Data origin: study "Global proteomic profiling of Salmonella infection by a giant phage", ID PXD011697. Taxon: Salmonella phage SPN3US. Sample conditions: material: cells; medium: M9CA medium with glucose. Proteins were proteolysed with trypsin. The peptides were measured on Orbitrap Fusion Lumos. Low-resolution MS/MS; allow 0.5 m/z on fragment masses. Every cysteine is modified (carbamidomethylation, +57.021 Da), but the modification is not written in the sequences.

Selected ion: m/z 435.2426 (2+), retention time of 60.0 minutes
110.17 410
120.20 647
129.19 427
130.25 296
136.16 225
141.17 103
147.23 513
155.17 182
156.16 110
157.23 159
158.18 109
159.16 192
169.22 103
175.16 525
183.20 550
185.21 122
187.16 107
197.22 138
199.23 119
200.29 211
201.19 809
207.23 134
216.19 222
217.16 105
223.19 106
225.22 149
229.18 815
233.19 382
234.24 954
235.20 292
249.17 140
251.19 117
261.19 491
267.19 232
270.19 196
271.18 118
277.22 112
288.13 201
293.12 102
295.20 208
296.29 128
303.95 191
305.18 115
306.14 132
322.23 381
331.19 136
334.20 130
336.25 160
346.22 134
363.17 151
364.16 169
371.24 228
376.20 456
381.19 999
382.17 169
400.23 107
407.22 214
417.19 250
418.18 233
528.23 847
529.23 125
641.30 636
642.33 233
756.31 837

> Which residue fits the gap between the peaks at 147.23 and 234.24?
With a residue mass of 87.03, serine (S) matches the gap of 87.01.

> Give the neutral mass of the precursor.
The neutral mass is 868.471 Da, from (m/z − 1.00728) × 2.

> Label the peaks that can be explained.
381.19 -> y3; 234.24 -> y2; 528.23 -> y4; 756.31 -> y6; 229.18 -> b2; 201.19 -> a2; 120.20 -> imm(F); 641.30 -> y5; 147.23 -> y1; 129.19 -> y1-H2O; 642.33 -> y5+i; 382.17 -> y3+i; 364.16 -> y3-NH3; 363.17 -> y3-H2O; 529.23 -> y4+i

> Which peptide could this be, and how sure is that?
LDIFFSK
Probability correct: 99%